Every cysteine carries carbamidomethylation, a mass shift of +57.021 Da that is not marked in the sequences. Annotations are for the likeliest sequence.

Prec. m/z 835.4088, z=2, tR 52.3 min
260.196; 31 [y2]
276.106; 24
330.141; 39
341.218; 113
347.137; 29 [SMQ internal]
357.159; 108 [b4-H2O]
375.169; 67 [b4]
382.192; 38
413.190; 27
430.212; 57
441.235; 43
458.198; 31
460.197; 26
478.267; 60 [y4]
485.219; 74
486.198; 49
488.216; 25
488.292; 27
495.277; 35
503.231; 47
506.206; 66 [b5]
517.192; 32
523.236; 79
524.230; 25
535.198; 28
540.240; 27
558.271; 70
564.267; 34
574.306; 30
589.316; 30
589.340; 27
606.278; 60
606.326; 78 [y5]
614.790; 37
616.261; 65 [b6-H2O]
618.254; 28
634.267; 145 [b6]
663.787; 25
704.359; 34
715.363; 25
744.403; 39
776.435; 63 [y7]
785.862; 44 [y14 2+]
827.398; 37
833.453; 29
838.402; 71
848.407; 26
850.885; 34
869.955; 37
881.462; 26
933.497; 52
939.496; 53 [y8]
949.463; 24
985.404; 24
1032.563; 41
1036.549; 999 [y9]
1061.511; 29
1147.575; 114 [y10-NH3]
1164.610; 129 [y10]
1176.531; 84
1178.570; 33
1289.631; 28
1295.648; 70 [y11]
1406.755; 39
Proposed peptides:
* VGMSMQPYGIQSMLK, probability 0.99
Modified residues: none | Elemental formula: C72H120N18O21S3 | Monoisotopic mass: 1668.8038 Da | Mass error: -0.4 ppm | Intensity explained: 53% | Bonds covered: 9 of 14 | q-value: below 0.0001 | Species: Arabidopsis thaliana | Neutral mass: 1668.803 Da | Residues the ladder does not order: G2-S4, G9-I10, S12-M13, L14-K15

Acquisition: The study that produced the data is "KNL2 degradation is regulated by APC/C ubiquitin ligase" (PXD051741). Source organism: Arabidopsis thaliana. Sample conditions: extract: IgG bead affinity purification, in-gel tryptic digest. The protease used was trypsin. The mass spectrometer used for acquisition was maXis.